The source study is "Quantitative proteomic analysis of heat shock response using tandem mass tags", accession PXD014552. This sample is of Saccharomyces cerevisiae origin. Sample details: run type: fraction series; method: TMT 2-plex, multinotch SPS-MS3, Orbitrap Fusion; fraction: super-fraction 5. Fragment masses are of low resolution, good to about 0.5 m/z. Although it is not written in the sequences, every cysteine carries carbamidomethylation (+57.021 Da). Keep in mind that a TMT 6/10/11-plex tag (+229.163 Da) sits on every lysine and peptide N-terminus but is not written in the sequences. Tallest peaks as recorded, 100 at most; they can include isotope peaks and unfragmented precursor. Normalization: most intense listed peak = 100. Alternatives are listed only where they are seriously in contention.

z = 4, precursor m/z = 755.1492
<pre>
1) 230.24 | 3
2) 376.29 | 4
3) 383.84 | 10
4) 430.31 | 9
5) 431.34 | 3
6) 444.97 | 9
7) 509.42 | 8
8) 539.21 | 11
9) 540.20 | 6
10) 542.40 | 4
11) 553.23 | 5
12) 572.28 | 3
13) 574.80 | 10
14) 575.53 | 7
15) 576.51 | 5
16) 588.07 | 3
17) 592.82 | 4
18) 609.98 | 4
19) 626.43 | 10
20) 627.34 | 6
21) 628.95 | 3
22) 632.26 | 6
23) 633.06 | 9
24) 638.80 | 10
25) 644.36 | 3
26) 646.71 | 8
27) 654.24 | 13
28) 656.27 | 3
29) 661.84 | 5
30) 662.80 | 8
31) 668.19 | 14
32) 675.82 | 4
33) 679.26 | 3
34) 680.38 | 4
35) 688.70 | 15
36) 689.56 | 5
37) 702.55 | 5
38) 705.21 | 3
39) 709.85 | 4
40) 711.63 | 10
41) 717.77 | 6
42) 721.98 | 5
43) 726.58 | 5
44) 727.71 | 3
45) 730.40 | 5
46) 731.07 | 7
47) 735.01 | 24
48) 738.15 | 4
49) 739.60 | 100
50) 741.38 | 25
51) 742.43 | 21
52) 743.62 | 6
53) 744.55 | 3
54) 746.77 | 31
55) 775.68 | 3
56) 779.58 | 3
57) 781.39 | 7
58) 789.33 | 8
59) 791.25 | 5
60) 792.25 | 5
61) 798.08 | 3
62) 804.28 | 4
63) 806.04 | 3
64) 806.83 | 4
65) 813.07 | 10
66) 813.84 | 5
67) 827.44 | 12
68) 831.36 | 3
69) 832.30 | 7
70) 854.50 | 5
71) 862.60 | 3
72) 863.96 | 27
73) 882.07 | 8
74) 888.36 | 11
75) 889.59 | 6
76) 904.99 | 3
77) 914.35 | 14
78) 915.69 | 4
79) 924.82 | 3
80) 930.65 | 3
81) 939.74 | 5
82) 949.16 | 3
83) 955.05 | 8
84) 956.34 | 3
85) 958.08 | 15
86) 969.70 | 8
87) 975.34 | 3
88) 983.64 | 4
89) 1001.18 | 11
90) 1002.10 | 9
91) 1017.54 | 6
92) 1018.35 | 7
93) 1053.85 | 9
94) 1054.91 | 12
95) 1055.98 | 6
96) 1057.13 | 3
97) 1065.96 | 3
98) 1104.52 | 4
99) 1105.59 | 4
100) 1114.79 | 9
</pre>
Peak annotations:
y2 +YK: 539.21
y3 +D: 654.24
y4 +H: 791.25
y5²⁺ +K: 574.80
y8²⁺ +TID: 739.60
y11²⁺ +TTM[Oxidation]: 914.35
y13²⁺ +SS: 1001.18
b2 +SL: 430.31
b4 +PV: 626.43
b5 +D: 741.38
b6 +F: 888.36
b7 +E: 1017.54
b8 +S: 1104.52
b2+i: 431.34
Ranking: {"SLPVDFESSTTM[Oxidation]TIDKHDYK": "near certain, 99%"}
Mods: oxidation on M12; Chemical formula: C125[13C]12H216N27[15N]3O43S; Monoisotopic mass: 3016.5672 Da; Precursor error: +0.2 ppm; Share of listed intensity explained: 29%; Backbone bonds with an ion: 12 of 19; From protein: DNA-directed RNA polymerase I subunit RPA34 (RPA34, P47006); Position in protein: 69-88; Taxon: Saccharomyces cerevisiae; Precursor neutral mass: 3016.568 Da